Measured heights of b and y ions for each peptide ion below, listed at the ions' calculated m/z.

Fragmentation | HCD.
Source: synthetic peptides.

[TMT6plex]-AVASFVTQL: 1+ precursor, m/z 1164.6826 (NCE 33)
    [260.1605, 2] [y2+]
    [301.2073, 37] [b1+]
    [361.2082, 3] [y3+]
    [400.2757, 55] [b2+]
    [471.3128, 55] [b3+]
    [558.3448, 80] [b4+]
    [705.4133, 100] [b5+]
    [804.4817, 88] [b6+]
    [905.5294, 39] [b7+]
    [1033.5880, 17] [b8+]

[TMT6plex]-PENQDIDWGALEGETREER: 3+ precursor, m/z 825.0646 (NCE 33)
    [175.1190, 65] [y1+]
    [295.1562, 2] [y4++]
    [304.1616, 60] [y2+]
    [327.2230, 1] [b1+]
    [345.6801, 26] [y5++]
    [410.2014, 1] [y6++]
    [433.2041, 11] [y3+]
    [438.7121, 29] [y7++]
    [456.2656, 33] [b2+]
    [503.2334, 4] [y8++]
    [559.7755, 5] [y9++]
    [570.3085, 22] [b3+]
    [589.3052, 2] [y4+]
    [595.2940, 6] [y10++]
    [623.8047, 9] [y11++]
    [690.3529, 9] [y5+]
    [698.3671, 17] [b4+]
    [716.8444, 90] [y12++]
    [774.3578, 5] [y13++]
    [813.3940, 89] [b5+]
    [830.8999, 23] [y14++]
    [876.4170, 13] [y7+]
    [926.4781, 21] [b6+]
    [952.4427, 2] [y16++]
    [1009.4641, 8] [y17++]
    [1020.9949, 3] [b16++]
    [1041.5050, 100] [b7+]
    [1085.5161, 6] [b17++]
    [1118.5437, 5] [y9+]
    [1150.0375, 16] [b18++]
    [1189.5808, 3] [y10+]
    [1227.5844, 5] [b8+]
    [1246.6022, 6] [y11+]
    [1284.6058, 9] [b9+]
    [1355.6429, 9] [b10+]
    [1432.6815, 9] [y12+]

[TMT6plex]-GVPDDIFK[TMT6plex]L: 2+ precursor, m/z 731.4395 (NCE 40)
    [132.1019, 2] [y1+]
    [287.1917, 100] [b1+]
    [386.2601, 87] [b2+]
    [483.3128, 2] [b3+]
    [489.3598, 34] [y2+]
    [598.3398, 25] [b4+]
    [636.4282, 33] [y3+]
    [665.8922, 6] [b8++]
    [713.3668, 66] [b5+]
    [749.5123, 25] [y4+]
    [826.4508, 13] [b6+]
    [864.5392, 20] [y5+]
    [973.5192, 9] [b7+]
    [979.5662, 4] [y6+]
    [1076.6189, 38] [y7+]
    [1175.6874, 4] [y8+]

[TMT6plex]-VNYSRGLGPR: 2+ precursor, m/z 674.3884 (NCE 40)
    [175.1190, 85] [y1+]
    [272.1717, 24] [y2+]
    [328.2036, 3] [y6++]
    [329.1932, 27] [y3+]
    [329.2386, 100] [b1+]
    [371.7196, 6] [y7++]
    [425.2426, 21] [b5++]
    [442.2773, 18] [y4+]
    [443.2816, 76] [b2+]
    [453.2512, 9] [y8++]
    [453.7534, 12] [b6++]
    [499.2987, 85] [y5+]
    [510.2954, 15] [b7++]
    [538.8062, 15] [b8++]
    [587.3325, 30] [b9++]
    [606.3448, 45] [b3+]
    [655.3998, 9] [y6+]
    [693.3769, 39] [b4+]
    [742.4318, 6] [y7+]
    [849.4780, 15] [b5+]
    [905.4952, 9] [y8+]
    [906.4995, 9] [b6+]
    [1019.5381, 33] [y9+]
    [1076.6050, 18] [b8+]

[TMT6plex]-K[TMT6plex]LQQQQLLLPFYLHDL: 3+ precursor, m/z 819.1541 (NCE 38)
    [294.2177, 2] [b1++]
    [350.7597, 2] [b2++]
    [384.1878, 32] [y3+]
    [414.7890, 6] [b3++]
    [478.8183, 6] [b4++]
    [497.2718, 3] [y4+]
    [542.8476, 16] [b5++]
    [587.4281, 3] [b1+]
    [606.8769, 63] [b6++]
    [660.3351, 3] [y5+]
    [663.4189, 88] [b7++]
    [719.9609, 100] [b8++]
    [776.5030, 62] [b9++]
    [828.5707, 4] [b3+]
    [898.5635, 3] [b11++]
    [904.4564, 6] [y7+]
    [956.6293, 3] [b4+]
    [1084.6879, 3] [b5+]
    [1212.7465, 4] [b6+]
    [1325.8306, 5] [b7+]
    [1438.9146, 3] [b8+]
    [1551.9987, 2] [b9+]

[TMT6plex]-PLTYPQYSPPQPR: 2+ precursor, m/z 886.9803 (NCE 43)
    [175.1190, 58] [y1+]
    [272.1717, 42] [y2+]
    [327.2230, 11] [b1+]
    [440.3070, 100] [b2+]
    [541.3547, 89] [b3+]
    [594.3358, 57] [y5+]
    [681.3679, 16] [y6+]
    [704.4180, 61] [b4+]
    [844.4312, 11] [y7+]
    [929.5294, 15] [b6+]
    [1069.5425, 33] [y9+]
    [1232.6058, 8] [y10+]
    [1333.6536, 8] [y11+]

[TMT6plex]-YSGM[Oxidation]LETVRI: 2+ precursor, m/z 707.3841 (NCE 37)
    [132.1019, 5] [y1+]
    [288.2030, 22] [y2+]
    [387.2714, 29] [y3+]
    [393.2336, 100] [b1+]
    [480.2656, 39] [b2+]
    [488.3191, 79] [y4+]
    [537.2870, 31] [b3+]
    [617.3617, 20] [y5+]
    [641.8368, 24] [b9++]
    [684.3224, 47] [b4+]
    [730.4457, 25] [y6+]
    [797.4065, 20] [b5+]
    [926.4491, 17] [b6+]
    [1021.5347, 6] [y9+]
    [1027.4967, 11] [b7+]

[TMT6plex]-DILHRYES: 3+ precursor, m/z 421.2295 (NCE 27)
    [106.0499, 15] [y1+]
    [345.1971, 46] [b1+]
    [346.1616, 58] [y5++]
    [354.7157, 5] [b4++]
    [402.7036, 12] [y6++]
    [432.7663, 26] [b5++]
    [458.2812, 100] [b2+]
    [514.2980, 10] [b6++]
    [554.2569, 40] [y4+]
    [571.3653, 43] [b3+]
    [578.8193, 42] [b7++]
    [691.3158, 83] [y5+]
    [804.3999, 7] [y6+]

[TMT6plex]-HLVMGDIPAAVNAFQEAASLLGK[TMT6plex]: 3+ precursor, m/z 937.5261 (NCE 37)
    [355.7147, 2] [b4++]
    [367.2291, 11] [b1+]
    [376.2757, 25] [y1+]
    [433.2972, 100] [y2+]
    [441.7389, 32] [b6++]
    [480.3132, 14] [b2+]
    [498.2809, 25] [b7++]
    [546.3813, 63] [y3+]
    [546.8073, 14] [b8++]
    [579.3816, 20] [b3+]
    [582.3259, 26] [b9++]
    [617.8444, 25] [b10++]
    [659.4653, 25] [y4+]
    [667.3786, 8] [b11++]
    [710.4221, 13] [b4+]
    [724.4001, 13] [b12++]
    [746.4974, 40] [y5+]
    [759.9186, 41] [b13++]
    [767.4435, 4] [b5+]
    [817.5345, 29] [y6+]
    [833.4528, 3] [b14++]
    [882.4705, 79] [b6+]
    [888.5716, 24] [y7+]
    [897.4821, 2] [b15++]
    [962.0034, 6] [b16++]
    [995.5546, 99] [b7+]
    [1017.6142, 18] [y8+]
    [1092.6073, 2] [b8+]
    [1145.6727, 11] [y9+]
    [1163.6444, 14] [b9+]
    [1234.6815, 18] [b10+]
    [1292.7412, 8] [y10+]
    [1333.7500, 13] [b11+]
    [1363.7783, 3] [y11+]
    [1447.7928, 6] [b12+]
    [1477.8212, 4] [y12+]
    [1518.8300, 6] [b13+]
    [1665.8984, 3] [b14+]

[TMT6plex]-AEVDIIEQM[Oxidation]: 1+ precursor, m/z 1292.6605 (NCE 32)
    [294.1118, 1] [y2+]
    [301.2073, 5] [b1+]
    [430.2499, 17] [b2+]
    [529.3184, 11] [b3+]
    [644.3453, 100] [b4+]
    [757.4293, 59] [b5+]
    [870.5134, 41] [b6+]
    [999.5560, 34] [b7+]
    [1127.6146, 13] [b8+]

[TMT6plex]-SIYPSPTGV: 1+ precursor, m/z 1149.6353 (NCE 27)
    [317.2022, 6] [b1+]
    [373.2082, 15] [y4+]
    [430.2863, 27] [b2+]
    [460.2402, 2] [y5+]
    [557.2930, 27] [y6+]
    [593.3496, 100] [b3+]
    [690.4024, 4] [b4+]
    [720.3563, 19] [y7+]
    [777.4344, 36] [b5+]
    [833.4404, 3] [y8+]
    [975.5349, 8] [b7+]
    [1032.5563, 5] [b8+]